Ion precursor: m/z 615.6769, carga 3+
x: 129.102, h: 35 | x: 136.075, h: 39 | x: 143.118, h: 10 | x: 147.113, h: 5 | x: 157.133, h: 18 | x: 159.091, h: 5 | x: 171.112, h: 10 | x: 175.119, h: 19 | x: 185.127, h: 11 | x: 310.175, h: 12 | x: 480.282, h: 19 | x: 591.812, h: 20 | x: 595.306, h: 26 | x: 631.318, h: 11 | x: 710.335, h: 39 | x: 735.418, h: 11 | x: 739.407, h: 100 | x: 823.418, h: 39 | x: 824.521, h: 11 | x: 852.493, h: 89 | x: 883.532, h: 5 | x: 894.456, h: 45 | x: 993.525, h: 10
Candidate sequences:
- RVLPSEGIVALDN[+0.9840]GIYK, probability 98%
PTMs: deamidation on N13; Formula: C83H137N21O26; Error: +2.4 ppm; Explained intensity: 86%; Source protein: Acetolactate synthase (PP_1157, Q877U6); Location: 368-384; Neutral mass: 1844.009 Da
Explained peaks:
m/z 739.407: b7
m/z 852.493: b8
m/z 894.456: y8
m/z 823.418: y7
m/z 710.335: y6
m/z 136.075: Y immonium
m/z 129.102: y1-18
m/z 595.306: y5
m/z 480.282: y4
m/z 157.133: internal-AL-28
m/z 310.175: y2
m/z 185.127: internal-AL
m/z 171.112: internal-GI
m/z 143.118: internal-GI-28
m/z 993.525: y9
m/z 147.113: y1

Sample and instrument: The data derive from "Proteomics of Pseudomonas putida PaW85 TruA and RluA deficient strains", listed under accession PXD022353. Organism(s): Pseudomonas putida KT2440. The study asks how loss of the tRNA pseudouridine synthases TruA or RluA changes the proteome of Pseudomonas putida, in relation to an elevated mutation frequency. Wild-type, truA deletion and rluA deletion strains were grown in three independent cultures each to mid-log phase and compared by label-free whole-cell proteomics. Recorded for this sample: strain: PaW85 (KT2440 isogenic); material: whole cells; genotype: wild type; medium: M9 glucose + casamino acids; time: mid-log phase. Protein digestion was performed with trypsin. MS instrument: LTQ Orbitrap XL.